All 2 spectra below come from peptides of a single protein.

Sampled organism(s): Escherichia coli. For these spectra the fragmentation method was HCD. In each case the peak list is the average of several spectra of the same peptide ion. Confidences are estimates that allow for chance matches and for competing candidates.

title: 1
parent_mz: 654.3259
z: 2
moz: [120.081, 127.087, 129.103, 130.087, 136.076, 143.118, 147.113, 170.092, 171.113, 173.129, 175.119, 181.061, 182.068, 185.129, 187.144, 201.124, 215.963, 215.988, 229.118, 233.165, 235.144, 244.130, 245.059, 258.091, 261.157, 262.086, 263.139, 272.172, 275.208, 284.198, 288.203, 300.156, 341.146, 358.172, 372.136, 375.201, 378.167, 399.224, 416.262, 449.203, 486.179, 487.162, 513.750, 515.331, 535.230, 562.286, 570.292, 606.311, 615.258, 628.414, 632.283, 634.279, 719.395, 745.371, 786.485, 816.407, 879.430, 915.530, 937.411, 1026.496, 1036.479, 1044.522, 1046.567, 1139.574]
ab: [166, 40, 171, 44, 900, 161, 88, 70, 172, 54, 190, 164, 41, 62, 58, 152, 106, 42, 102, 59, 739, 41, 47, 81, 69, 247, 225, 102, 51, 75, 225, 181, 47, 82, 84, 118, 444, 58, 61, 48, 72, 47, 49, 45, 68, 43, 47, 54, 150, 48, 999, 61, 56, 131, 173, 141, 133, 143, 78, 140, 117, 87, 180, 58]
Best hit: NM(ox)MEGTLVQIR, very high, 99%
Peak assignments:
* 262.086 = b2+
* 288.203 = y2+
* 175.119 = y1+
* 1046.567 = y9+
* 786.485 = y7+
* 915.530 = y8+
* 416.262 = y3+
* 628.414 = y5+
* 245.059 = b2-NH3+
* 515.331 = y4+

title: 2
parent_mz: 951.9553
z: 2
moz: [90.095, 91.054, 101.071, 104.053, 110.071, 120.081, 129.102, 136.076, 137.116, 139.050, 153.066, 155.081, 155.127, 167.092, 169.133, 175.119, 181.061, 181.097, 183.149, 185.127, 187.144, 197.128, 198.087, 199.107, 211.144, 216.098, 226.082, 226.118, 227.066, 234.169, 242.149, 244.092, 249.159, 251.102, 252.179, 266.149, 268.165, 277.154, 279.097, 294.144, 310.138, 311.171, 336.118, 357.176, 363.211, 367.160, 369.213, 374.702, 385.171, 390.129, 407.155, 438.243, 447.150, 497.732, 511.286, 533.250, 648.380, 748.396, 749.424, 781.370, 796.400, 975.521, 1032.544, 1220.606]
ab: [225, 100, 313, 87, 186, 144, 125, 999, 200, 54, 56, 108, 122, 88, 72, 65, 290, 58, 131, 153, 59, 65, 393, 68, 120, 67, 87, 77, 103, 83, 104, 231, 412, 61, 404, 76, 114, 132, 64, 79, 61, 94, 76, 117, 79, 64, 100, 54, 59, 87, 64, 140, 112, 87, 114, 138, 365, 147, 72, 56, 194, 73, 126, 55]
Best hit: YLQDYGMGPETPLGEPK(+8), very high, 99%
Peak assignments:
* 136.076 = Y immonium
* 249.159 = a2+
* 252.179 = y2+
* 648.380 = y6+
* 101.071 = Q immonium
* 137.116 = y1-H2O+
* 438.243 = y4+
* 277.154 = b2+
* 1032.544 = y10+
* 155.127 = y1+
* 357.176 = internal LQD
* 268.165 = internal PLG
* 369.213 = internal TPLG
* 104.053 = M immonium
* 234.169 = y2-H2O+
* 363.211 = y3-H2O+
* 336.118 = internal DYG
* 975.521 = y9+
* 749.424 = y7+
* 407.155 = internal QDY
* 385.171 = internal GPET
* 1220.606 = y12+

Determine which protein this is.
Fumarate reductase flavoprotein subunit (frdA, P00363).

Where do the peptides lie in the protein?
NMMEGTLVQIR (175-185), YLQDYGMGPETPLGEPK (263-279).

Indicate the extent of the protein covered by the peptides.
28 of 602 residues (5%).